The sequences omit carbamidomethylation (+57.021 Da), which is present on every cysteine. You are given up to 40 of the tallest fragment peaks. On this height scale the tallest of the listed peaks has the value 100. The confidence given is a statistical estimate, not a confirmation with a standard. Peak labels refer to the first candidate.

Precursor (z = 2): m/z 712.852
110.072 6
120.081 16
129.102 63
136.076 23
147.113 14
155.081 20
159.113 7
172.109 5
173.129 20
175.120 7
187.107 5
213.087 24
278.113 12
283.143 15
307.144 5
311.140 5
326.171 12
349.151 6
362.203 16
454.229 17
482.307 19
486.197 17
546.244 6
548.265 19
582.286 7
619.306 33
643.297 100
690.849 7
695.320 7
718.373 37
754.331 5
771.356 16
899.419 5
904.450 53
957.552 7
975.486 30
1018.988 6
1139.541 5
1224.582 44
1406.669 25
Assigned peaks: 175.120 is y1 +R | 546.244 is y4 +PCN | 643.297 is y5 +P | 771.356 is y6 +Q | 899.419 is y7 +Q | 1224.582 is y10 +PDL | 754.331 is y6-NH3 | 173.129 is a2 | 326.171 is internal LPD | 454.229 is internal PDLQ | 582.286 is internal PDLQQ
Sequences that fit:
1. SLPDLQQPPCNR (prob. 99%)
PTMs: only the fixed ones
Chemical formula: C59H97N19O20S
Matched intensity: 32%
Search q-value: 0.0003
Source protein: RNA helicase (NEMVEDRAFT_v1g95706, A7RWA7)
Position in protein: 231-242
Protein's organism: Nematostella vectensis
Order not shown by the fragments: S1-L2, P3-L5, P9-N11

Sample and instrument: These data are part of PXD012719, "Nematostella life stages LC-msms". Source organism: Nematostella vectensis. Enzymatic digestion was performed using trypsin. The peptides were measured on Q Exactive. Charge deconvolution was applied to those fragments whose charge was readable.